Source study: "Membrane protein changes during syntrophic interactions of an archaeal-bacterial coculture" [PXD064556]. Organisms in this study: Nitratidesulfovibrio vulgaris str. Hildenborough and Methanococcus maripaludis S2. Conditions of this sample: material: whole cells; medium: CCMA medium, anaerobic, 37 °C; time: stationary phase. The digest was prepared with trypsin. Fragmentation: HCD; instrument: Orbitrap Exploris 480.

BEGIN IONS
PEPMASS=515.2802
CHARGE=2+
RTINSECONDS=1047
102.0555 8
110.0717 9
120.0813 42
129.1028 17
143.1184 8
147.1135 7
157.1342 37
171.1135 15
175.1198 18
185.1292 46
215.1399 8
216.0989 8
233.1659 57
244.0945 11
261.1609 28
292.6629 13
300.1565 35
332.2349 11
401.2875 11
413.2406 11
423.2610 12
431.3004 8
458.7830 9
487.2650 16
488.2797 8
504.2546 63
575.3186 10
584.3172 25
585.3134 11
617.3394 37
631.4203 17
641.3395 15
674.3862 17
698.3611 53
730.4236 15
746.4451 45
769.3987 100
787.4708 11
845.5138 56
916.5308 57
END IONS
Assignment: LFAGGPPGTGR [almost certain]
Modified residues: none | Theoretical neutral mass: 1028.5403 Da | Matched intensity: 38% | Source protein: NAD-dependent epimerase/dehydratase (DVU_2932, Q727C3) | Protein positions: 190-200 | Taxon: Nitratidesulfovibrio vulgaris | Order not fixed by the main ion series: L1-F2, P7-G10
Peak labels:
* 120.08 = F immonium
* 175.12 = y1
* 216.10 = int GTG
* 233.17 = a2
* 261.16 = b2
* 292.66 = y6^2+
* 487.27 = y5
* 584.32 = y6
* 641.34 = y7
* 698.36 = y8
* 769.40 = y9
Likely co-fragmented peptide: IAVDSLVGKK (2+, m/z 515.32): y1 147.11, b2 185.13, y4 431.30, y6 631.42, y7 746.45, y8 845.51